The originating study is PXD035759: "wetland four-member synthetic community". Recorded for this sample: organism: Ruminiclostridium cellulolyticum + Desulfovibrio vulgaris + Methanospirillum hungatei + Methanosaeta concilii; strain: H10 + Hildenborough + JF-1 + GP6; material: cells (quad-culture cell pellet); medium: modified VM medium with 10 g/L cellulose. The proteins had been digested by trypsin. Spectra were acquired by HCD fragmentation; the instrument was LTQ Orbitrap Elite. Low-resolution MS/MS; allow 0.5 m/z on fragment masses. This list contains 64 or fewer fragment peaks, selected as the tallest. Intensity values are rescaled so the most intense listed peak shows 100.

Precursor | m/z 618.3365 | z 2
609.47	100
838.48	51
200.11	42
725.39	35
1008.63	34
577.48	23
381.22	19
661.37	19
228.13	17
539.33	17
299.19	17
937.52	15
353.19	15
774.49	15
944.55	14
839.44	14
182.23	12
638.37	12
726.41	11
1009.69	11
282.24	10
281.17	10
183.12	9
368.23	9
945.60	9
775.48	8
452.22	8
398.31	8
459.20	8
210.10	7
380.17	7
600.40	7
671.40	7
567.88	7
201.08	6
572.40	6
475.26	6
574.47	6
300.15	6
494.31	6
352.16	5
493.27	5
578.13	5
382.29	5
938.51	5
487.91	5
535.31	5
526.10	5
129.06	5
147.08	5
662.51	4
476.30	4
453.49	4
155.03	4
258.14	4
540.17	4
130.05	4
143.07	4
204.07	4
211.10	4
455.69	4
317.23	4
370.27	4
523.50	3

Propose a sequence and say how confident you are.
QVAVISVSASM(+15.99)K 99%

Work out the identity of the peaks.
[(129.06, "y1-H2O"), (147.08, "y1"), (200.11, "a2"), (210.10, "b2-H2O"), (228.13, "b2"), (281.17, "b3-H2O"), (282.24, "b3-NH3"), (299.19, "b3"), (370.27, "a4"), (380.17, "b4-H2O"), (381.22, "y3 or b4-NH3"), (398.31, "b4"), (452.22, "y4"), (493.27, "b5-H2O"), (494.31, "b5-NH3"), (539.33, "y5"), (540.17, "y5 isotope"), (609.47, "p-H2O++"), (638.37, "y6"), (725.39, "y7"), (726.41, "y7 isotope"), (838.48, "y8"), (839.44, "y8 isotope"), (937.52, "y9"), (938.51, "y9 isotope"), (1008.63, "y10"), (1009.69, "y10 isotope")]